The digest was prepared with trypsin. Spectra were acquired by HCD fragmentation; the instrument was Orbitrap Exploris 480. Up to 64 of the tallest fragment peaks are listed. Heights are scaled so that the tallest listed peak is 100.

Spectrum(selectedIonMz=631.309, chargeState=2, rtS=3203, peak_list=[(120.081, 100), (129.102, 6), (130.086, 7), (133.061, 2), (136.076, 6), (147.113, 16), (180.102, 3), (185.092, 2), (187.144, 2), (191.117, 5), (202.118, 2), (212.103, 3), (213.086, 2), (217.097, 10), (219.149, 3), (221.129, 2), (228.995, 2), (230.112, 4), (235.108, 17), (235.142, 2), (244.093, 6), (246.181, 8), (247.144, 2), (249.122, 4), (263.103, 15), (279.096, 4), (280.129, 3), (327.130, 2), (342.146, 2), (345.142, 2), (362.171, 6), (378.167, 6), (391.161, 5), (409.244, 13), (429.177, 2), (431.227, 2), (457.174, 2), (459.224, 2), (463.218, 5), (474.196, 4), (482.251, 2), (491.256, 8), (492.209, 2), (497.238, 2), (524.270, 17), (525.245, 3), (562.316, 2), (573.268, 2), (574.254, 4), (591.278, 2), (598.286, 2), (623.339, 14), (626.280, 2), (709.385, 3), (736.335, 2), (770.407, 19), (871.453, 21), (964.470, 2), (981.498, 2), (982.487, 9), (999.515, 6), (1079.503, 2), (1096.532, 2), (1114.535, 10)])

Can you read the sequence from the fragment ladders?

The precursor is at m/z 631.309, its charge is 2+, and its neutral mass is 1260.603 Da.

y series | from C-terminus | start H2O + H+ (19.018):
y1 147.113: +128.095 = K
y2 246.181: +99.068 = V
y3 409.244: +163.063 = Y
y4 524.270: +115.026 = D
y5 623.339: +99.069 = V
y6 770.407: +147.068 = F
y7 871.453: +101.046 = T
y8 999.515: +128.062 = Q
y9 1114.535: +115.020 = D
From the last y ion to the intact peptide (MH+): 147.08 = F

b ladder from the N-terminus, baseline proton = 1.007:
b2 263.103: +262.096 = a gap that may be D + F, or M + M (this step gives no order)
b3 391.161: +128.058 = Q
b4 492.209: +101.048 = T

Assigned peptide FDQTFVDYVK, theoretical mass 1260.603 Da.

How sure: 0.99
Annotated peaks: 120.081: immonium F, 871.453: y7, 770.407: y6, 524.270: y4, 235.108: a2, 147.113: y1, 263.103: b2, 623.339: y5, 409.244: y3, 1114.535: y9, 982.487: y8-NH3, 491.256: y8-H2O²⁺, 246.181: y2, 130.086: y1-NH3, 378.167: internal VDY, 129.102: y1-H2O, 999.515: y8, 244.093: internal DQ, 136.076: immonium Y, 362.171: internal FVD, 391.161: b3, 463.218: internal TFVD, 474.196: b4-H2O, 249.122: internal TF, 279.096: internal DY, 230.112: internal QT, 212.103: internal QT-H2O, 219.149: internal FV-CO, 221.129: internal TF-CO, 345.142: internal DQT, 492.209: b4, 327.130: internal DQT-H2O, 247.144: internal FV, 981.498: y8-H2O, 202.118: internal QT-CO, 1096.532: y9-H2O